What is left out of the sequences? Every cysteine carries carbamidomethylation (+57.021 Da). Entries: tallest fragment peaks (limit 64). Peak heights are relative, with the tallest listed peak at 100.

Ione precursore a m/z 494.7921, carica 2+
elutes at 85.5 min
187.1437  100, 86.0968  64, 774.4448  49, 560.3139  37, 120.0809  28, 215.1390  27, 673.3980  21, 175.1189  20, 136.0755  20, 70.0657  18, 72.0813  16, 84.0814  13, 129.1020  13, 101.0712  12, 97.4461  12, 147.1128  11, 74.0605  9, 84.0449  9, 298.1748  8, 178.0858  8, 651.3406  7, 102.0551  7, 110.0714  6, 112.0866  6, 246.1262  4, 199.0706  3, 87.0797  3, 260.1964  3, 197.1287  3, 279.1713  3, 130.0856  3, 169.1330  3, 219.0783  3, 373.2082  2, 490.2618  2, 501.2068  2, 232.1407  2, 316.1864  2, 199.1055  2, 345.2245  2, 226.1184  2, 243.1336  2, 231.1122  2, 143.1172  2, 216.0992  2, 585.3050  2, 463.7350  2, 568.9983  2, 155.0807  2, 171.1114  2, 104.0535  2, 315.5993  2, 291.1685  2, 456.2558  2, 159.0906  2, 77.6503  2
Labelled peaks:
mz,ion
175.1189,y1
232.1407,y2
345.2245,y3
560.3139,y5
673.3980,y6
774.4448,y7
215.1390,b2
316.1864,b3
456.2558,y4-17
197.1287,b2-18
298.1748,b3-18
74.0605,a1
187.1437,a2
143.1172,IG-28 internal
171.1114,IG internal
216.0992,SQ internal
84.0449,imm(Q-17)
86.0968,imm(L/I)
101.0712,imm(Q)
112.0866,imm(R-17)
Interpretation: TLTLSQIGR (very strong)
Formula: C42H77N13O14; Calculated mass: 987.5713 Da; Mass error: -1.7 ppm; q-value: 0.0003; Source protein: 26S proteasome non-ATPase regulatory subunit 5 (Psmd5, Q8BJY1); Order not fixed by the main ion series: T1-L2, S5-Q6

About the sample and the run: Taxonomy: Mus musculus. Whole brain lysate pretreated with GDP or GTPγS; anti-Gαo or control IgG crosslinked-bead IP; short SDS-PAGE gel plug, in-gel trypsin digestion; nanoACQUITY UPLC C18, Q Exactive Plus DDA HCD. Experimental condition: material: whole brain lysate immunoprecipitate; treatment: anti-Gαo IP, GTPγS; dose: 100 µM nucleotide; extract: gel plug in-gel tryptic digest. Protease used: trypsin. The fragmentation method was HCD, and the measurements were made on Q Exactive Plus.